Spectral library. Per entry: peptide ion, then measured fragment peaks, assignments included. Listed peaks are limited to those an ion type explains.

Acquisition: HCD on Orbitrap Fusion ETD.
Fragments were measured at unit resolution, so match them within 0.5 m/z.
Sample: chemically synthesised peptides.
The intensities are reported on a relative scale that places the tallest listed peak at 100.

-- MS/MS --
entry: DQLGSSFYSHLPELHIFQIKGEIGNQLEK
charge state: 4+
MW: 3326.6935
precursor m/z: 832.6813
M/Z  Relative  Annotation
129.14  8  y1-H2O
147.15  3  y1
216.14  5  a2
226.18  9  b2-H2O
227.17  15  b2-NH3
244.12  79  b2
258.29  3  y2-H2O
276.19  4  y2
357.25  10  b3
389.30  4  y3
397.27  3  b4-NH3
688.48  5  y6
752.66  6  y13^2
809.19  7  y14^2
865.46  11  y22^3
877.82  6  y15^2
914.57  12  y23^3
934.28  6  y16^2
943.62  26  y24^3
972.46  18  y25^3
987.65  15  y9
988.67  6  y9 13C
991.50  100  y26^3
1047.42  38  y18^2
1103.97  5  y19^2
1115.73  6  y10
Reliability: high, 99%